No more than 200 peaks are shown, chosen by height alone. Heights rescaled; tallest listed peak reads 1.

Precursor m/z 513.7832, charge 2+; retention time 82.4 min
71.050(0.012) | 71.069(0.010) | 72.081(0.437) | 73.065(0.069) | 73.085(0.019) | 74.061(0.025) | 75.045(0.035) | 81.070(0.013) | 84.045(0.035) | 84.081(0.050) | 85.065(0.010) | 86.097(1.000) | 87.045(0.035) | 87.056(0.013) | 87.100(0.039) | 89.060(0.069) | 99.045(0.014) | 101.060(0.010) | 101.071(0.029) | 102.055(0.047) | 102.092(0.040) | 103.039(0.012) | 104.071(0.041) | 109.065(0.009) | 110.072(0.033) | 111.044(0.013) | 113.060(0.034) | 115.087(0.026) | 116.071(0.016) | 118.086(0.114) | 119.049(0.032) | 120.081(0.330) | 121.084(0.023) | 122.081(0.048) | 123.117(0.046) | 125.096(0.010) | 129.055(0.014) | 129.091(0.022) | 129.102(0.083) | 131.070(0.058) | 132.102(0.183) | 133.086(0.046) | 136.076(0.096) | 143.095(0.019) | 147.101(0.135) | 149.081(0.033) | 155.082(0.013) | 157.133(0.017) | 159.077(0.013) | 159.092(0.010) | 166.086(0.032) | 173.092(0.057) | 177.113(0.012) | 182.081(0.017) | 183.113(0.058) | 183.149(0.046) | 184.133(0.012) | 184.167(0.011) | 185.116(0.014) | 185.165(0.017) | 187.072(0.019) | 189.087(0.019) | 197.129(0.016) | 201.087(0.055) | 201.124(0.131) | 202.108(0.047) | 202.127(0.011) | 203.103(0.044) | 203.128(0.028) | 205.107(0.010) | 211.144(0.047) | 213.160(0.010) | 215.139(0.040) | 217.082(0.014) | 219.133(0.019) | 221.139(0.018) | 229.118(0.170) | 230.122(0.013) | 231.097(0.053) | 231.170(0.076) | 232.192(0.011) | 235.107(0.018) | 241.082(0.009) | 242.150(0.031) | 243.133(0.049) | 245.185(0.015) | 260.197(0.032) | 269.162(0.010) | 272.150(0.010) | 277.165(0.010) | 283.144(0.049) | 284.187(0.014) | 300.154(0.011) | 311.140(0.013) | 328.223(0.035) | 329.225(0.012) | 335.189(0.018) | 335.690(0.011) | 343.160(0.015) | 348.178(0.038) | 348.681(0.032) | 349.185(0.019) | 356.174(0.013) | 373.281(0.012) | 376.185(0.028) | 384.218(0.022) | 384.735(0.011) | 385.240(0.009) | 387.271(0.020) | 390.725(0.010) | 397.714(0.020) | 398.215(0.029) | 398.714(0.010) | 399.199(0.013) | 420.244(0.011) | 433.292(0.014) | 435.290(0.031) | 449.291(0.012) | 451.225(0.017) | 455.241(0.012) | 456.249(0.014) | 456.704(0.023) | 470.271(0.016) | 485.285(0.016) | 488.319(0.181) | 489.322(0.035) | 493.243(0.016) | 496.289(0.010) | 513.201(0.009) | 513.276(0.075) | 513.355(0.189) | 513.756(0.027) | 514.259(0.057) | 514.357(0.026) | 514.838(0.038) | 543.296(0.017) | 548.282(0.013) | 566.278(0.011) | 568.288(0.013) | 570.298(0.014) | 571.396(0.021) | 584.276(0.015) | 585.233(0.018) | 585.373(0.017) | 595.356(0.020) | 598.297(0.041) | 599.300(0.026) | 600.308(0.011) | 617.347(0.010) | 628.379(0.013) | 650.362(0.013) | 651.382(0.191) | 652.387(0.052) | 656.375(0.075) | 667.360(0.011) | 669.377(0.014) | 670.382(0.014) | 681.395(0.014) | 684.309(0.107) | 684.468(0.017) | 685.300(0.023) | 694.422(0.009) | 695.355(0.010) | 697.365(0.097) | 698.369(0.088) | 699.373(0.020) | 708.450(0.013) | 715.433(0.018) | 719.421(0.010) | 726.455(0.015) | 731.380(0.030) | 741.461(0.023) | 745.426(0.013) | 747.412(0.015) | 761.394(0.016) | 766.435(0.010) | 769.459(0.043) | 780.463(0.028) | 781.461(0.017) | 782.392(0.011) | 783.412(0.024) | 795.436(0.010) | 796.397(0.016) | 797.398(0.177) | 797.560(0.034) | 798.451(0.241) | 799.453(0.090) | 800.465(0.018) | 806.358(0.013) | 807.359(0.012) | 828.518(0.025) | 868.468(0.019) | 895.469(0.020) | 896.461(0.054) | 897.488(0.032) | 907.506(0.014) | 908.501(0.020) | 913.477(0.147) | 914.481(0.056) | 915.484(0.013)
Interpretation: LDFYTRVL - 99%
PTMs: none
Calculated mass: 1025.5546 Da
Mass error: -2.7 ppm
Intensity explained: 44%
Protein match: Lactoylglutathione lyase (GLO1, Q04760)
Location: 46-53
Taxon: Homo sapiens
Explained peaks:
72.081 → immonium V
73.085 → immonium V M+1
74.061 → immonium T
86.097 → immonium L/I
87.100 → immonium L/I M+1
120.081 → immonium F
121.084 → immonium F M+1
132.102 → y1+
136.076 → immonium Y
201.124 → a2+
202.127 → a2+ M+1
213.160 → y2-H2O+
229.118 → b2+
230.122 → b2+ M+1
231.170 → y2+
283.144 → int FY-CO
311.140 → int FY
376.185 → b3+
387.271 → y3+
390.725 → y6-H2O++
488.319 → y4+
489.322 → y4+ M+1
568.288 → int FYTR
651.382 → y5+
652.387 → y5+ M+1
796.397 → b6+
798.451 → y6+
799.453 → y6+ M+1
895.469 → b7+
913.477 → y7+
914.481 → y7+ M+1
915.484 → y7+ M+2

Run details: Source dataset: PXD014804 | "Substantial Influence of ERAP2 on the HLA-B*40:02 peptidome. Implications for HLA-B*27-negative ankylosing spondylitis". The origin of the sample is Homo sapiens. Recorded for this sample: strain: HMy2.C1R transfected with HLA-B*40:02; material: B lymphoblastoid cells; extract: HLA class I-bound peptides (W6/32 immunoaffinity, acid elution). No protease digestion was performed before the peptides were measured. The peptide ions were fragmented by HCD; the mass spectrometer was Q Exactive.